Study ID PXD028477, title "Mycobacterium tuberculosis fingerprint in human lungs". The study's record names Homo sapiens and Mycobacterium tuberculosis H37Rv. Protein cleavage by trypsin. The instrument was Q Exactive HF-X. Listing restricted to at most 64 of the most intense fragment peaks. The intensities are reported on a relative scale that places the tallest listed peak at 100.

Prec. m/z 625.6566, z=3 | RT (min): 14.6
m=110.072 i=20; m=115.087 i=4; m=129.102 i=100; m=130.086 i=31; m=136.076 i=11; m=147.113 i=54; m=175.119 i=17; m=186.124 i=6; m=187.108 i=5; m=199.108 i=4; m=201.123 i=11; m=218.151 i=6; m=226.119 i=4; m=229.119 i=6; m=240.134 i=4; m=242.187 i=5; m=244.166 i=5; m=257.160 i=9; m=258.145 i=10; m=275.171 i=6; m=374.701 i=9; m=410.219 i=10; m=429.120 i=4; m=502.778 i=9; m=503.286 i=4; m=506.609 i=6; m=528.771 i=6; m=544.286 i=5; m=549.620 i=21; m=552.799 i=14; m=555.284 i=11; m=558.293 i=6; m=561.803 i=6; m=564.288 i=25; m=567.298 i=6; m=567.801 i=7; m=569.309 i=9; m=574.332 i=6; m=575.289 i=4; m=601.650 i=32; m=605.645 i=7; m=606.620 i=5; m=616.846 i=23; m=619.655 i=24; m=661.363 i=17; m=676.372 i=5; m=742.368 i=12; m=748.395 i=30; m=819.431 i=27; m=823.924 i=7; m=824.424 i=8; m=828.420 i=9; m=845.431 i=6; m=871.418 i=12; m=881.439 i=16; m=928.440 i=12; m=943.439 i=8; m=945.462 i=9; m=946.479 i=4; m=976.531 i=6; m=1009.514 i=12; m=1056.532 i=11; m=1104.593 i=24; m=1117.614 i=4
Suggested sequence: LNYC[+57.0215]RHVLAAW[+31.9898]ALGAK
Chance of being right: 0.85
Other contenders: another sequence or form (confidence 0.15)
Modified residues: carbamidomethylation on C4 and dioxidation on W11; Theoretical neutral mass: 1873.9621 Da; Matched intensity: 54%; Backbone bonds with an ion: 8 of 15; Protein match: Dopamine beta-hydroxylase (DBH, P09172); Species: Homo sapiens
Ion assignments:
110.072: imm. H
129.102: y1-H2O
130.086: y1-NH3
136.076: imm. Y
147.113: y1
201.123: y2-NH3
218.151: y2
257.160: y3-H2O
258.145: y3-NH3
275.171: y3
374.701: y7^2
410.219: y8^2
528.771: b8^2
555.284: b9-H2O^2
564.288: b9^2
619.655: precursor-H2O^3
748.395: y7
819.431: y8
824.424: y14^2
881.439: y15^2
943.439: b7
1056.532: b8